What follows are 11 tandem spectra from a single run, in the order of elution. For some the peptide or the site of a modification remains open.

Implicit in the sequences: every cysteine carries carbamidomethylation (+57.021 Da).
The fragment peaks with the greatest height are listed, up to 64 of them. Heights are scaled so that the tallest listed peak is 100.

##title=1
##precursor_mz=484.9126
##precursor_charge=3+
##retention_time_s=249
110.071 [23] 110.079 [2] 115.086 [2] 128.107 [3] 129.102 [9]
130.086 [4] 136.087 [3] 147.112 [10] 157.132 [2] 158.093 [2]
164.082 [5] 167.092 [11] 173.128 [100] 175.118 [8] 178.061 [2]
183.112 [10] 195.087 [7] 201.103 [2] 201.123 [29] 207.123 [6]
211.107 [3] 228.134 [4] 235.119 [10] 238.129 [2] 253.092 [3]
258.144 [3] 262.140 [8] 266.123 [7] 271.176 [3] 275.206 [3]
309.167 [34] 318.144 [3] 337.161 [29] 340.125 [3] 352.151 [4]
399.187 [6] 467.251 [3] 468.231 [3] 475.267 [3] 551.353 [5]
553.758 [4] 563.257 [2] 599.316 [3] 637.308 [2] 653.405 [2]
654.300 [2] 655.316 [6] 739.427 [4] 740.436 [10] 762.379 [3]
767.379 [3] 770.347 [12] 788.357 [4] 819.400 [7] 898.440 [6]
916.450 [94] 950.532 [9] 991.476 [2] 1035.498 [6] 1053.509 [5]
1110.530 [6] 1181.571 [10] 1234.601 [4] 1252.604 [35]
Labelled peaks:
  147.112 y1 +K
  262.140 y2 +D
  599.316 y5 +ISH
  762.379 y6 +Y
  819.400 y7 +G
  916.450 y8 +P
  1053.509 y9 +H
  1110.530 y10 +G
  1181.571 y11 +A
  1252.604 y12 +A
  201.123 b2 +SL
  129.102 y1-H2O
  130.086 y1-NH3
  898.440 y8-H2O
  1035.498 y9-H2O
  1234.601 y12-H2O
  183.112 b2-H2O
  173.128 a2
  167.092 int(GH-CO)
  195.087 int(GH)
  207.123 int(HP-CO)
  235.119 int(HP)
  253.092 int(HD)
  266.123 int(AGH)
  318.144 int(PGY)
  337.161 int(AAGH)
  340.125 int(SHD)
  655.316 int(PGYISH)
  110.071 immonium H
Rank 1: SLAAGHPGYISHDK - 0.99
PTMs: none; Calculated mass: 1451.7157 Da; Error: +0.2 ppm; Bond coverage: 10 of 13; Order not fixed by the main ion series: S1-L2, I10-H12

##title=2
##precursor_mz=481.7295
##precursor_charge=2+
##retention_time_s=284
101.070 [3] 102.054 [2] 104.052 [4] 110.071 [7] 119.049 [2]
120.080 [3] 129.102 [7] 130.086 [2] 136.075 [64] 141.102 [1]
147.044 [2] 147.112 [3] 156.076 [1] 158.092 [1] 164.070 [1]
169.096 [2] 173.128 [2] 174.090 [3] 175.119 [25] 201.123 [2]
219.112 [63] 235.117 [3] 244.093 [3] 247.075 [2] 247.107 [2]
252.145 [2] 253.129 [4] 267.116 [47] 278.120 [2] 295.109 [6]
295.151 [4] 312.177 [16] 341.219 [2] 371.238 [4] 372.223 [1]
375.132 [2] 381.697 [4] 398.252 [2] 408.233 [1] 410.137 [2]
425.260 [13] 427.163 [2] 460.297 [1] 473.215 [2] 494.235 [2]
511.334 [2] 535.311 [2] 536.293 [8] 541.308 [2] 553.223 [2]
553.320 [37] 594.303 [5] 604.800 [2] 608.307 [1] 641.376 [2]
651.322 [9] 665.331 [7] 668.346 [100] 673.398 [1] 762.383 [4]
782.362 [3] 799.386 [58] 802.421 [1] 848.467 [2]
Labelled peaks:
  175.119 y1 +R
  312.177 y2 +H
  425.260 y3 +L
  553.320 y4 +Q
  668.346 y5 +D
  799.386 y6 +M
  295.109 b2 +YM
  410.137 b3 +D
  158.092 y1-NH3
  295.151 y2-NH3
  408.233 y3-NH3
  535.311 y4-H2O
  536.293 y4-NH3
  651.322 y5-NH3
  782.362 y6-NH3
  267.116 a2
  473.215 p-NH3++
  244.093 int(DQ)
  247.075 int(MD)
  375.132 int(MDQ)
  494.235 int(DQLH)
  101.070 immonium Q
  104.052 immonium M
  110.071 immonium H
  136.075 immonium Y
Rank 1: YMDQLHR - 0.99
PTMs: none; Calculated mass: 961.4440 Da; Error: +0.5 ppm; Bond coverage: 6 of 6; Order not fixed by the main ion series: none

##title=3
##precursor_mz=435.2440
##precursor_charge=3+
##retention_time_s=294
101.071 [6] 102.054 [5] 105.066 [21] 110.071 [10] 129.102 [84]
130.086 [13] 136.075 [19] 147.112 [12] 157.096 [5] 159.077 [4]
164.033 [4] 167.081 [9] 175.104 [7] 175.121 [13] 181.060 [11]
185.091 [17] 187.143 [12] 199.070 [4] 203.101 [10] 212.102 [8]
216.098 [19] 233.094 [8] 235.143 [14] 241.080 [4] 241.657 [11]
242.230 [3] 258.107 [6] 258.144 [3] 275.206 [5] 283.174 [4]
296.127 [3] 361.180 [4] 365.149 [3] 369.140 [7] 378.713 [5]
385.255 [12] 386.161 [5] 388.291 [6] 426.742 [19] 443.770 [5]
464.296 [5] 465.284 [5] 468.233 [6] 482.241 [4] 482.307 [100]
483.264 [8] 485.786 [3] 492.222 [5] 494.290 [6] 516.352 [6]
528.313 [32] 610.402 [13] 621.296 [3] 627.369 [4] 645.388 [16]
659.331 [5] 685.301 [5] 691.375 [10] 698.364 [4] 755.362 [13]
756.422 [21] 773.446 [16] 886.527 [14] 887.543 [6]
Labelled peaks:
  147.112 y1 +K
  275.206 y2 +K
  388.291 y3 +L
  516.352 y4 +Q
  645.388 y5 +E
  773.446 y6 +Q
  886.527 y7 +L
  443.770 y7++
  494.290 y8++ +T
  216.098 b2 +SQ
  659.331 b6
  129.102 y1-H2O
  130.086 y1-NH3
  627.369 y5-H2O
  756.422 y6-NH3
  378.713 y6-NH3++
  485.786 y8-NH3++
  199.070 b2-NH3
  101.071 immonium Q
  102.054 immonium E
Rank 1: SQTTLQEQLKK - 0.99
PTMs: none; Calculated mass: 1302.7143 Da; Error: -3.2 ppm; Bond coverage: 9 of 10; Order not fixed by the main ion series: S1-Q2

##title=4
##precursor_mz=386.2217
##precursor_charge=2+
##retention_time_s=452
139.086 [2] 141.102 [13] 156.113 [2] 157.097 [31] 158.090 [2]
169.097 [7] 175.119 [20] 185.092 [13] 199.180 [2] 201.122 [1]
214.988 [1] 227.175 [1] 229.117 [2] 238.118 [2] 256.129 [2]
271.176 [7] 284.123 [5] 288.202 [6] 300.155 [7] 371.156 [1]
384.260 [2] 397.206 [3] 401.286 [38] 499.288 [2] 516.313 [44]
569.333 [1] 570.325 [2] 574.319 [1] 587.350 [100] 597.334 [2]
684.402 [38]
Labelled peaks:
  175.119 y1 +R
  288.202 y2 +I
  401.286 y3 +L
  516.313 y4 +D
  587.350 y5 +A
  684.402 y6 +P
  185.092 b2 +SP
  256.129 b3 +A
  371.156 b4 +D
  158.090 y1-NH3
  271.176 y2-NH3
  384.260 y3-NH3
  499.288 y4-NH3
  569.333 y5-H2O
  570.325 y5-NH3
  238.118 b3-H2O
  157.097 a2
  141.102 int(PA-CO)
  169.097 int(PA)
  199.180 int(LI-CO)
  201.122 int(DL-CO)
  227.175 int(LI)
  229.117 int(DL)
  284.123 int(PAD)
  300.155 int(ADL)
  397.206 int(PADL)
Rank 1: SPADLIR - 0.80; or SPADLLR - 0.10; or SPADIIR - 0.10
I/L variants: identical fragment masses.

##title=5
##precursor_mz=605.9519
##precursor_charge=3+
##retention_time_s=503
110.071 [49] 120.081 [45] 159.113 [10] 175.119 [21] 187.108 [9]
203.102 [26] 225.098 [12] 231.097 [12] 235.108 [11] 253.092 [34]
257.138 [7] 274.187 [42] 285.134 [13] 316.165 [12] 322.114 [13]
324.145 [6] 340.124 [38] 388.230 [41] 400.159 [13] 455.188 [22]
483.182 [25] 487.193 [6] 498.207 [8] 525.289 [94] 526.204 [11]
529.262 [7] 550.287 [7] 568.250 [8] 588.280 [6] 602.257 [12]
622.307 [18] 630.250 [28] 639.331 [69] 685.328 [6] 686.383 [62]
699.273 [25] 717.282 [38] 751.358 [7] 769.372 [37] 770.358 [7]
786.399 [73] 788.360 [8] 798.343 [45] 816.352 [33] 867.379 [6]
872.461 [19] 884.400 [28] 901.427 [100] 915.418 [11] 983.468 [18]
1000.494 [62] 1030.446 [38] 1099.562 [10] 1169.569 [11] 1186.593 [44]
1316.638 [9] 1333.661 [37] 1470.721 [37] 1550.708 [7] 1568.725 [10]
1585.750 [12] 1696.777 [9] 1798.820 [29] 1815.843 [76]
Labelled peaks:
  175.119 y1 +R
  274.187 y2 +V
  388.230 y3 +N
  525.289 y4 +H
  639.331 y5 +N
  786.399 y6 +F
  901.427 y7 +D
  1000.494 y8 +V
  1099.562 y9 +V
  550.287 y9++
  1186.593 y10 +S
  1333.661 y11 +F
  1470.721 y12 +H
  1585.750 y13 +D
  231.097 b2 +TE
  483.182 b4 +DH
  630.250 b5 +F
  717.282 b6 +S
  816.352 b7 +V
  915.418 b8 +V
  1030.446 b9 +D
  622.307 y5-NH3
  769.372 y6-NH3
  884.400 y7-NH3
  983.468 y8-NH3
  1169.569 y10-NH3
  1316.638 y11-NH3
  1568.725 y13-NH3
  1696.777 y14-H2O
  699.273 b6-H2O
  798.343 b7-H2O
  203.102 a2
  455.188 a4
  602.257 a5
  788.360 a7
  1815.843 p
  159.113 int(SV-CO)
  187.108 int(SV)
  225.098 int(DH-CO)
  235.108 int(FS)
  253.092 int(DH)
  257.138 int(HF-CO)
  285.134 int(HF)
  400.159 int(DHF)
  487.193 int(DHFS)
  110.071 immonium H
  120.081 immonium F
Rank 1: TEDHFSVVDFNHNVR - 0.99
PTMs: none; Calculated mass: 1814.8336 Da; Error: +0.1 ppm; Bond coverage: 13 of 14; Order not fixed by the main ion series: T1-E2

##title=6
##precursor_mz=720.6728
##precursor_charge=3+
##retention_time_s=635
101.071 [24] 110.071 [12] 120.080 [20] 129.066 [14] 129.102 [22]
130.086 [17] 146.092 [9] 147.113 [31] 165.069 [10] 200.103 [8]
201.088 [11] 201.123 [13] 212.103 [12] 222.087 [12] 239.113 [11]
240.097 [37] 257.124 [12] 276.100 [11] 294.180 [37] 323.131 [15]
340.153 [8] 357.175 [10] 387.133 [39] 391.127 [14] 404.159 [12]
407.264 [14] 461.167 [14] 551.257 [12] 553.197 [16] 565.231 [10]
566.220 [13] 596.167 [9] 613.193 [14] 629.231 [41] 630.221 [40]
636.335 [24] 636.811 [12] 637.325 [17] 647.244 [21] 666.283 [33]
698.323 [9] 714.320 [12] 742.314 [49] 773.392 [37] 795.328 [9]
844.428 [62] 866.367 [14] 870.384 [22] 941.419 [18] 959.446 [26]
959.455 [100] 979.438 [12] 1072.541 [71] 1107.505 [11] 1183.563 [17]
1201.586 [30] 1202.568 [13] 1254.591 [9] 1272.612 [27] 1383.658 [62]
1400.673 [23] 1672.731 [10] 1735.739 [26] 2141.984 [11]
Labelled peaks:
  147.113 y1 +K
  294.180 y2 +F
  407.264 y3 +I
  636.335 y5 +ND
  773.392 y6 +H
  844.428 y7 +A
  959.455 y8 +D
  1072.541 y9 +I
  1201.586 y10 +E
  1272.612 y11 +A
  636.811 y11++
  1400.673 y12 +Q
  257.124 b2 +QQ
  404.159 b3 +M[Oxidation]
  647.244 b5 +QD
  129.102 y1-H2O
  130.086 y1-NH3
  1383.658 y12-NH3
  239.113 b2-H2O
  240.097 b2-NH3
  387.133 b3-NH3
  629.231 b5-H2O
  630.221 b5-NH3
  742.314 b6-H2O
  870.384 b7-H2O
  941.419 b8-H2O
  1735.739 b15-H2O
  101.071 a1
  200.103 int(QA)
  201.088 int(AE)
  276.100 int(QM[Oxidation])
  357.175 int(QDI)
  391.127 int(M[Oxidation]QD)
  110.071 immonium H
  120.080 immonium F
Rank 1: QQM[Oxidation]QDIQAEIDAHNDIFK - 0.99
PTMs: oxidation on M3; Calculated mass: 2158.9953 Da; Error: +0.6 ppm; Bond coverage: 14 of 17; Order not fixed by the main ion series: Q4-D5, N14-D15

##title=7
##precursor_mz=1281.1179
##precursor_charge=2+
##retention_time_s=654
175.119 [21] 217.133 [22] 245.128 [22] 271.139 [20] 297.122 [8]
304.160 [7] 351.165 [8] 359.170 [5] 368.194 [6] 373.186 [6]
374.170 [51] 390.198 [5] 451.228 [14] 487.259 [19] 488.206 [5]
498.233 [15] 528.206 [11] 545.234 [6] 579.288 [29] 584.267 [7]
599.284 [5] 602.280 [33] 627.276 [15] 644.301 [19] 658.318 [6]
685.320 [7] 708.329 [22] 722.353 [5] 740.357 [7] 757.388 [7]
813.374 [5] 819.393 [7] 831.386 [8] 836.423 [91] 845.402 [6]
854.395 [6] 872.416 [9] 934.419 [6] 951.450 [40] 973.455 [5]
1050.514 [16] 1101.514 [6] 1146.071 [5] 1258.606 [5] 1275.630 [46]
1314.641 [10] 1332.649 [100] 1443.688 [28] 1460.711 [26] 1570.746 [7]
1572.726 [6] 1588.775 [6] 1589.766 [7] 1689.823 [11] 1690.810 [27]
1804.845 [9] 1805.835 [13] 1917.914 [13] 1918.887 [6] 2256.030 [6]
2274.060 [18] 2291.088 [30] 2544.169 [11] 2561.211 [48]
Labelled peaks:
  175.119 y1 +R
  304.160 y2 +E
  451.228 y3 +F
  579.288 y4 +Q
  708.329 y5 +E
  836.423 y6 +K
  951.450 y7 +D
  1050.514 y8 +V
  1275.630 y10 +PQ
  1332.649 y11 +G
  1460.711 y12 +Q
  1588.775 y13 +Q
  1689.823 y14 +T
  845.402 y14++
  1804.845 y15 +D
  1917.914 y16 +L
  2291.088 y19 +PFE
  271.139 b3 +VGN
  368.194 b4 +P
  644.301 b6 +FE
  757.388 b7 +L
  872.416 b8 +D
  973.455 b9 +T
  1101.514 b10 +Q
  819.393 y6-NH3
  934.419 y7-NH3
  1258.606 y10-NH3
  1314.641 y11-H2O
  658.318 y11-NH3++
  1443.688 y12-NH3
  722.353 y12-NH3++
  1570.746 y13-H2O
  2274.060 y19-NH3
  351.165 b4-NH3
  498.233 b5-NH3
  627.276 b6-NH3
  740.357 b7-NH3
  854.395 b8-H2O
  2561.211 p
  217.133 int(PF-CO)
  245.128 int(PF)
  359.170 int(NPF)
  374.170 int(PFE)
  390.198 int(FEL)
  602.280 int(PFELD)
  1589.766 y13 isotope
  1805.835 y15 isotope
Rank 1: VGNPFELDTQQGPQVDKEQFER - 0.99
PTMs: none; Calculated mass: 2560.2194 Da; Error: +0.7 ppm; Bond coverage: 17 of 21; Order not fixed by the main ion series: V1-N3, F5-E6, P13-Q14

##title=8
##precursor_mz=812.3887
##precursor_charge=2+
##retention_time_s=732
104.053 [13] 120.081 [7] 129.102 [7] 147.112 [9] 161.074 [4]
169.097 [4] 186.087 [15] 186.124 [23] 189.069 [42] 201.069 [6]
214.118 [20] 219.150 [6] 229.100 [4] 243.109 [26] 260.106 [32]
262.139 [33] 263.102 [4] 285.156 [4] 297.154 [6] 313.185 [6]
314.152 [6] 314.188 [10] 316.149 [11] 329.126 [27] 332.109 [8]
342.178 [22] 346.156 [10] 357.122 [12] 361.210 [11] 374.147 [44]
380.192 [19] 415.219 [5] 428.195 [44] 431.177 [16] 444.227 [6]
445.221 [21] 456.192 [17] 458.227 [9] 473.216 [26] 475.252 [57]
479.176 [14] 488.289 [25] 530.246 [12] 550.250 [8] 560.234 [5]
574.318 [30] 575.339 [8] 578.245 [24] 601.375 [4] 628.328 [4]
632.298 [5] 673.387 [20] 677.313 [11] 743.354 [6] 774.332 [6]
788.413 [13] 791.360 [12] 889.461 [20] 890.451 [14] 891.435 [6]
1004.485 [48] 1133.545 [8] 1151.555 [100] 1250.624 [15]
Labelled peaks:
  147.112 y1 +K
  262.139 y2 +D
  361.210 y3 +V
  475.252 y4 +N
  574.318 y5 +V
  673.387 y6 +V
  788.413 y7 +D
  889.461 y8 +T
  1004.485 y9 +D
  1151.555 y10 +F
  1250.624 y11 +V
  189.069 b2 +MG
  260.106 b3 +A
  374.147 b4 +N
  473.216 b5 +V
  129.102 y1-H2O
  458.227 y4-NH3
  1133.545 y10-H2O
  357.122 b4-NH3
  456.192 b5-NH3
  161.074 a2
  346.156 a4
  445.221 a5
  186.087 int(AN)
  186.124 int(NV-CO)
  214.118 int(NV)
  243.109 int(GAN)
  263.102 int(FD)
  285.156 int(ANV)
  313.185 int(VVN)
  316.149 int(TDV)
  332.109 int(DTD)
  342.178 int(GANV)
  415.219 int(TDVV)
  431.177 int(DTDV)
  479.176 int(FDTD)
  104.053 immonium M
  120.081 immonium F
Rank 1: MGANVFDTDVVNVDK - 0.99
PTMs: none; Calculated mass: 1622.7610 Da; Error: +1.1 ppm; Bond coverage: 13 of 14; Order not fixed by the main ion series: M1-G2

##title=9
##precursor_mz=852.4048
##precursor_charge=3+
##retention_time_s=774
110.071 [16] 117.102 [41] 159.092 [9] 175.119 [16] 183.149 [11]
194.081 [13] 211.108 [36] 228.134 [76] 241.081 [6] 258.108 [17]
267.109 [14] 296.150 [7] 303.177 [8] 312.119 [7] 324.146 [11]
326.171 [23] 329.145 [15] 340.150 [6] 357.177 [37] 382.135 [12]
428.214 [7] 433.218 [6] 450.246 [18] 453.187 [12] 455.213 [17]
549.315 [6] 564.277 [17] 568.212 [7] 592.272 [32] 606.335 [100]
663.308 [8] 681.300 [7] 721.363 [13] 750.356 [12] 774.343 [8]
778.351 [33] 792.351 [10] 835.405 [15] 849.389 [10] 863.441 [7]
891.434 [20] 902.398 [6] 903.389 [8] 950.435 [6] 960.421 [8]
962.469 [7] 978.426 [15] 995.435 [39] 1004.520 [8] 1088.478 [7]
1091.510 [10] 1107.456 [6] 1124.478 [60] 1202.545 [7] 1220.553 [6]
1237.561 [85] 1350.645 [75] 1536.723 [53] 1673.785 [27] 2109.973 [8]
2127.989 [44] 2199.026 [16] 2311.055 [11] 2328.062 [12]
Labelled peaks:
  175.119 y1 +R
  303.177 y2 +Q
  450.246 y3 +F
  549.315 y4 +V
  606.335 y5 +G
  721.363 y6 +D
  835.405 y7 +N
  995.435 y8 +C
  1124.478 y9 +E
  1237.561 y10 +I
  1350.645 y11 +I
  1536.723 y12 +W
  1673.785 y13 +H
  2127.989 y17
  2199.026 y18 +A
  2328.062 y19 +E
  228.134 b2 +VQ
  357.177 b3 +E
  428.214 b4 +A
  433.218 y3-NH3
  1107.456 y9-NH3
  2109.973 y17-H2O
  1091.510 y18-NH3++
  2311.055 y19-NH3
  211.108 b2-NH3
  340.150 b3-NH3
  258.108 int(QE)
  267.109 int(EH)
  296.150 int(HW-CO)
  324.146 int(HW)
  326.171 int(PID)
  329.145 int(QEA)
  382.135 int(DEH)
  453.187 int(EHW)
  455.213 int(PIDE)
  568.212 int(DEHW)
  592.272 int(PIDEH)
  778.351 int(PIDEHW)
  110.071 immonium H
  159.092 immonium W
Rank 1: VQEAPIDEHWIIECNDGVFQR - 0.99
PTMs: only the fixed ones; Calculated mass: 2554.1911 Da; Error: +0.6 ppm; Bond coverage: 16 of 20; Order not fixed by the main ion series: V1-Q2, P5-E8

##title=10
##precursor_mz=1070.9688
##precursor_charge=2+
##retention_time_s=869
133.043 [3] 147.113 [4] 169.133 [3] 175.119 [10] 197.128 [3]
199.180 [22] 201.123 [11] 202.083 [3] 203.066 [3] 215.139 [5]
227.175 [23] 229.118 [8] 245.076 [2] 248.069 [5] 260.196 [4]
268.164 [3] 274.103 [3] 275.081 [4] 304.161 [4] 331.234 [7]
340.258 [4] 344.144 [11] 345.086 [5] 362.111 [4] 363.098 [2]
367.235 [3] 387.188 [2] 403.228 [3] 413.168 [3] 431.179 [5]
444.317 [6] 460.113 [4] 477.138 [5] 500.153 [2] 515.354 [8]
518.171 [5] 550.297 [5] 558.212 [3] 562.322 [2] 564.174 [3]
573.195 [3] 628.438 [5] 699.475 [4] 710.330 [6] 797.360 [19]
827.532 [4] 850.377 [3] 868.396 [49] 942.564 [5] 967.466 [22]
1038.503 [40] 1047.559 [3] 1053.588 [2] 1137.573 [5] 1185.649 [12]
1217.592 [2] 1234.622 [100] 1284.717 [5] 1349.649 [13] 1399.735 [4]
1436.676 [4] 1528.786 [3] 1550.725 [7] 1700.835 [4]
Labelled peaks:
  175.119 y1 +R
  304.161 y2 +E
  403.228 y3 +V
  550.297 y4 +F
  710.330 y5 +C
  797.360 y6 +S
  868.396 y7 +A
  967.466 y8 +V
  1038.503 y9 +A
  1137.573 y10 +V
  1234.622 y11 +P
  1349.649 y12 +D
  1436.676 y13 +S
  1550.725 y14 +N
  229.118 b2 +DL
  344.144 b3 +D
  431.179 b4 +S
  1217.592 y11-NH3
  413.168 b4-H2O
  573.195 b5-H2O
  201.123 a2
  169.133 int(PV-CO)
  197.128 int(PV)
  202.083 int(NS)
  203.066 int(DS)
  248.069 int(SC)
  268.164 int(PVA)
  275.081 int(CN)
  345.086 int(DSC-H2O)
  362.111 int(SCN)
  363.098 int(DSC)
  367.235 int(PVAV)
  477.138 int(DSCN)
  133.043 immonium C(cam)
Rank 1: DLDSCNSDPVAVASCFVER - 0.99
PTMs: only the fixed ones; Calculated mass: 2139.9201 Da; Error: +1.4 ppm; Bond coverage: 17 of 18; Order not fixed by the main ion series: D1-L2

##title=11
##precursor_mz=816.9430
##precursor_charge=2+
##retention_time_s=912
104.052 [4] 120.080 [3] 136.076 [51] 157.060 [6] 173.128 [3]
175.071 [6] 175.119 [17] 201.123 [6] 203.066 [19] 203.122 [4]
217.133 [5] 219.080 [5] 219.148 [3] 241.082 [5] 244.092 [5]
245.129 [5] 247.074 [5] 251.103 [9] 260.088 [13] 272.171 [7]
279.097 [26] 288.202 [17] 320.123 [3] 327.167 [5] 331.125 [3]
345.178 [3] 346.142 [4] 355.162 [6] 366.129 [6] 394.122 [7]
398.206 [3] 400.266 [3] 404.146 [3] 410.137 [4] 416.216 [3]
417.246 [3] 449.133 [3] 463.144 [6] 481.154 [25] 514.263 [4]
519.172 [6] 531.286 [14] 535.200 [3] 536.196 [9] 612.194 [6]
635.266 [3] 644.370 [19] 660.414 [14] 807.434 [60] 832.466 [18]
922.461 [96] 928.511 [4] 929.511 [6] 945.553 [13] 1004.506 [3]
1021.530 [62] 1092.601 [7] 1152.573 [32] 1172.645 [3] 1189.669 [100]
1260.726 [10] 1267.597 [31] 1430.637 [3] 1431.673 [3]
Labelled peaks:
  175.119 y1 +R
  272.171 y2 +P
  400.266 y3 +K
  660.414 y5 +FL
  832.466 y7 +GD
  945.553 y8 +L
  1189.669 y10 +PF
  260.088 b3 +GDS
  1172.645 y10-NH3
  355.162 b4-H2O
  320.123 int(GDF)
  120.080 immonium F
Rank 1: GDSLAPFLGDFLKPR - 0.99
PTMs: none; Calculated mass: 1631.8671 Da; Error: +2.6 ppm; Bond coverage: 8 of 14; Order not fixed by the main ion series: G1-S3, L4-A5, P6-F7, G9-D10, F11-L12

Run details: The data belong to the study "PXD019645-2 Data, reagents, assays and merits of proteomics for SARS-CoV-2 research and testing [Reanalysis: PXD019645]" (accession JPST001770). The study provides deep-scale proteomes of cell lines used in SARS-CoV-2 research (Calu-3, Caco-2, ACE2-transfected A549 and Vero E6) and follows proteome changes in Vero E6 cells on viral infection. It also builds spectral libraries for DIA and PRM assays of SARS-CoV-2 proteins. For digestion, trypsin was used. The instrument was Orbitrap Fusion Lumos.